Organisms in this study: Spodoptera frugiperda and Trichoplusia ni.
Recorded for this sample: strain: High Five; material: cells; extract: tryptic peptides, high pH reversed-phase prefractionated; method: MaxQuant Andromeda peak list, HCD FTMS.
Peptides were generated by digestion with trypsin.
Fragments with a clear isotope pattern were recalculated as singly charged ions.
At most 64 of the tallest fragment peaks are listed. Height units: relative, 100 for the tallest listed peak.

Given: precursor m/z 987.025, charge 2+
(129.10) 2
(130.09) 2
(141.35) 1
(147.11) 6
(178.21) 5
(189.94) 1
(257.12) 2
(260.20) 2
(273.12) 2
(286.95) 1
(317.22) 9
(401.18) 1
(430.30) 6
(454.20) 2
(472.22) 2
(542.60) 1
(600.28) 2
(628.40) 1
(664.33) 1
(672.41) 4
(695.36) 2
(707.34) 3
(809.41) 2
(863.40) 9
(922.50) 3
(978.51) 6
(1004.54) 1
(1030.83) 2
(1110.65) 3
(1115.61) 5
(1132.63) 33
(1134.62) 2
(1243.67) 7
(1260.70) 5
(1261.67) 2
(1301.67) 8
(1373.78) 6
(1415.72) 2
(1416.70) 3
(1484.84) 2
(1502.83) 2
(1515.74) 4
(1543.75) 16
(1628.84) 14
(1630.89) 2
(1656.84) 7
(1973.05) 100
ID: AGGSAGAQLQPLLDNQIGLK, carrying a sodium ion in place of a proton (+21.982 Da) at an undetermined site (fairly high)
Labelled peaks: 1973.05 -> precursor | 1132.63 -> y10 | 1543.75 -> b16 | 1628.84 -> a17 | 317.22 -> y3 | 1301.67 -> b14 | 1656.84 -> b17 | 1243.67 -> y11-17 | 978.51 -> precursor-17^2+ | 147.11 -> y1 | 430.30 -> y4 | 1373.78 -> y12 | 1115.61 -> y10-17 | 1260.70 -> y11 | 672.41 -> y6 | 922.50 -> y8 | 257.12 -> internal-GAQ | 809.41 -> y7 | 260.20 -> y2 | 1484.84 -> y13-17 | 472.22 -> b7 | 130.09 -> y1-17 | 273.12 -> b4 | 695.36 -> b9-18 | 454.20 -> b7-18 | 129.10 -> y1-18 | 600.28 -> b8 | 401.18 -> b6